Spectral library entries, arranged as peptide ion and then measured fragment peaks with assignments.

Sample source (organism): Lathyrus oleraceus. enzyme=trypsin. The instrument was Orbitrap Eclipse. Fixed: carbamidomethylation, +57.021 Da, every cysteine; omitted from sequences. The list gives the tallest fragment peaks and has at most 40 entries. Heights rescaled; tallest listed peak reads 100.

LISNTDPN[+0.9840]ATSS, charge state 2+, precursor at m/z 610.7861
86.096 21 immonium L/I
106.050 14 y1
120.081 15
129.102 20
143.118 15
145.097 11
161.092 14 int(TS-CO)
175.071 28 y2-H2O
175.119 10
189.087 30 int(TS)
193.082 57 y2
199.180 100 a2
202.082 17 int(SN)
213.087 11 int(DP)
227.175 37 b2
233.132 20
258.108 16
284.124 25 int(PN[+0.9840]A)
294.130 14 y3
303.129 10 int(SNT)
314.207 12 b3
360.197 10
367.161 32
385.173 18 int(PN[+0.9840]AT)
400.147 14
418.157 34 int(SNTD)
454.192 18
475.012 11
541.225 24
559.235 27 y6-H2O
577.246 98 y6
614.344 11
626.316 11 b6-H2O
644.323 36 b6
701.275 20
800.422 12
802.321 10
843.368 11
927.430 21 b9
1028.475 10
ID confidence: 0.95

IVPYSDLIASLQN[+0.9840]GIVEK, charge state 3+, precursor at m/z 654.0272
120.081 10
129.102 9 y1-H2O
147.113 12 y1
173.129 19 int(SL-CO)
185.165 100 a2
201.124 8 int(SL)
213.160 35 b2
233.129 32 int(PY-CO)
254.150 8
258.146 21 y2-H2O
261.124 16 int(PY)
276.156 26 y2
348.156 16 int(PYS)
369.178 18
375.225 29 y3
385.707 12 y7-H2O^2+
397.173 14
415.209 12
445.174 11
463.184 67 int(PYSD)
496.243 9
545.331 37 y5
548.273 32
558.258 11
576.268 89 int(PYSDL)
660.358 100 y6
689.352 56 int(PYSDLI)
760.392 26
770.406 27 b7-H2O
771.392 91 y7-NH3
788.418 76 b7
829.411 26
847.422 14
874.962 9
901.501 30 b8
988.532 49 y9
1041.558 10 b10-H2O
1059.569 53 b10
1172.652 15 b11
1488.798 8
ID confidence: 0.99